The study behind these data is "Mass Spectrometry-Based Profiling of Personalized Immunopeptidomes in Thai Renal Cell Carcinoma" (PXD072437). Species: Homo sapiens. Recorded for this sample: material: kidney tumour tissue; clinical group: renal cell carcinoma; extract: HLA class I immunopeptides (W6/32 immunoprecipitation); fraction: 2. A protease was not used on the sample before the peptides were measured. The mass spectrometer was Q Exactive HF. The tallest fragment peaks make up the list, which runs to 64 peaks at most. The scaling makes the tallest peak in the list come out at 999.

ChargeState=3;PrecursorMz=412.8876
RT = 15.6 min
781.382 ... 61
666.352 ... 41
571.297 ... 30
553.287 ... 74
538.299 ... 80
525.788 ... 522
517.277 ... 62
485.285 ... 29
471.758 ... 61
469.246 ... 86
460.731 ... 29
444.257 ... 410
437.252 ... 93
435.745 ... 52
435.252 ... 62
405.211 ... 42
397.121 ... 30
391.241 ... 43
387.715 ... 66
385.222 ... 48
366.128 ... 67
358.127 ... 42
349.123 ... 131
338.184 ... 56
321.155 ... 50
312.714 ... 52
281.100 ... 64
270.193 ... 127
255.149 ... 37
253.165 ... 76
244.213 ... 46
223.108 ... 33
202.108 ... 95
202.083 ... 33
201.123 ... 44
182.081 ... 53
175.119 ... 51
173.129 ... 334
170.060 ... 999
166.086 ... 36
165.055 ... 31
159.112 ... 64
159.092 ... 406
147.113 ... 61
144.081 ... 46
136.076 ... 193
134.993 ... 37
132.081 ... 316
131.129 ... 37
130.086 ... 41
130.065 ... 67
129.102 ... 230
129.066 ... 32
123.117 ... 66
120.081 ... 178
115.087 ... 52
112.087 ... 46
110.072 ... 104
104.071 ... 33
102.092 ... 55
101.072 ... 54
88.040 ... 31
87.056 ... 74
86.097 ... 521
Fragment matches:
182.081 y(1) +Y
338.184 y(2) +R
437.252 y(3) +V
538.299 y(4) +T
666.352 y(5) +Q
781.382 y(6) +D
469.246 y(7)++ +R
525.788 y(8)++ +L
571.297 b(4)
321.155 y(2)-NH3
460.731 y(7)-NH3++
517.277 y(8)-NH3++
553.287 b(4)-H2O
485.285 int QTVR
86.097 imm. L/I
88.040 imm. D
101.072 imm. Q
112.087 imm. R-NH3
136.076 imm. Y
159.092 imm. W
Possible identities:
* WLRDQTVRY, probability 99%
Calculated monoisotopic mass: 1235.6411 Da | Bonds covered: 8 of 8 | From protein: Aggrecan core protein (ACAN, P16112) | Measured neutral mass: 1235.641 Da